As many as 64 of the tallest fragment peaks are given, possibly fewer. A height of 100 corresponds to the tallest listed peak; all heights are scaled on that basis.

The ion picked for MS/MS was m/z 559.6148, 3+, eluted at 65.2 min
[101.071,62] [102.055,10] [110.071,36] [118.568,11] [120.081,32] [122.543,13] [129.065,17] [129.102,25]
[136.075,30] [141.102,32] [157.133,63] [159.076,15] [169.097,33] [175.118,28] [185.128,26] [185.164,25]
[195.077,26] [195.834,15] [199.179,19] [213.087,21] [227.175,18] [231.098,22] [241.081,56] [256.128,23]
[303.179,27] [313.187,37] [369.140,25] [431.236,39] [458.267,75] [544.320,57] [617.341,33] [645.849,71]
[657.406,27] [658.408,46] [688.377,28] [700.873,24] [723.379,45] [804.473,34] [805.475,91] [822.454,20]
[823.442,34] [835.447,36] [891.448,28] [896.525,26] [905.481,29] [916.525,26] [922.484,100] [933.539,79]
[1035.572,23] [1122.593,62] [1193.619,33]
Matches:
  EEQPASLSFAFHSVK | confident, 99%
Modifications: none
Calculated mass: 1675.8206 Da
Precursor mass error: +1.2 ppm
Bonds covered: 8 of 14
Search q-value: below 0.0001
Protein match: Peptidase family c78 protein (TGME49_216020, A0A125YI57)
Protein's organism: Toxoplasma gondii
Order not shown by the fragments: E1-Q3, F11-K15
Annotation:
101.071: imm Q
102.055: a_1
110.071: imm H
120.081: imm F
129.102: y_1-H2O
231.098: a_2
241.081: b_2-H2O
256.128: internal PAS
369.140: b_3-H2O
617.341: y_5
645.849: y_12 2+
688.377: y_6
700.873: y_13-H2O 2+
835.447: y_7
922.484: y_8
1035.572: y_9
1122.593: y_10
1193.619: y_11
Likely co-fragmented peptide: AIQFILQQR/2 at m/z 558.83, with y_1 175.118, b_2 185.128, y_2 303.179, b_3 313.187, y_3 431.236, y_4 544.320, y_5 657.406, y_6 804.473

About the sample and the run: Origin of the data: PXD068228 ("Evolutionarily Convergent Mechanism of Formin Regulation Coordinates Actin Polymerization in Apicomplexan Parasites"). This one is from Toxoplasma gondii ME49. The sample: strain: ME49; extract: in-gel tryptic digest. Protein cleavage by trypsin. The mass spectrometer was Orbitrap Eclipse.